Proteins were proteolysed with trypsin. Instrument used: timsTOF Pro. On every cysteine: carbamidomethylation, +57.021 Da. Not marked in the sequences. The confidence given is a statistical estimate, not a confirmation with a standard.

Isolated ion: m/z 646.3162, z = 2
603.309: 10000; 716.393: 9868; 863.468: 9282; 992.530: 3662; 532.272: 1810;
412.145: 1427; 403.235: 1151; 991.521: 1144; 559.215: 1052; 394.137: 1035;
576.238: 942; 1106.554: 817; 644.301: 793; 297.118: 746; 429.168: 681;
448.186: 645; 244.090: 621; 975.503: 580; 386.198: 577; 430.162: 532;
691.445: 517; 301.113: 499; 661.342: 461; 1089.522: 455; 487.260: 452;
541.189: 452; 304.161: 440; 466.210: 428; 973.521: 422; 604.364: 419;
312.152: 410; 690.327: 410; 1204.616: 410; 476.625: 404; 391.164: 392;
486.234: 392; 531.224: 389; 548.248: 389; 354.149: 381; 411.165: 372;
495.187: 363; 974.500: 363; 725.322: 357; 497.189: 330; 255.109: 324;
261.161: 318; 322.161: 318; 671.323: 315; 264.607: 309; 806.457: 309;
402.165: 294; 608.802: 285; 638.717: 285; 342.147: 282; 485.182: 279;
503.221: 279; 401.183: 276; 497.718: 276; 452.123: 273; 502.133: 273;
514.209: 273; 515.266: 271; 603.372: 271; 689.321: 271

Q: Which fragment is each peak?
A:
| m/z | ion |
|---|---|
| 304.161 | y2 +ER |
| 403.235 | y3 +V |
| 532.272 | y4 +E |
| 603.309 | y5 +A |
| 716.393 | y6 +I |
| 863.468 | y7 +F |
| 991.521 | y8 +Q |
| 1106.554 | y9 +D |
| 301.113 | b4 |
| 429.168 | b5 +Q |
| 576.238 | b6 +F |
| 689.321 | b7 +I |
| 386.198 | y3-17 |
| 973.521 | y8-18 |
| 974.500 | y8-17 |
| 487.260 | y8-18^2 |
| 1089.522 | y9-17 |
| 608.802 | y11-18^2 |
| 411.165 | b5-18 |
| 412.145 | b5-17 |
| 559.215 | b6-17 |
| 671.323 | b7-18 |
| 548.248 | a6 |
| 261.161 | int(FI) |

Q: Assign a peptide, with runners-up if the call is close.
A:
  GGADQFIAEVER (very high)

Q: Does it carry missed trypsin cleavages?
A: Zero.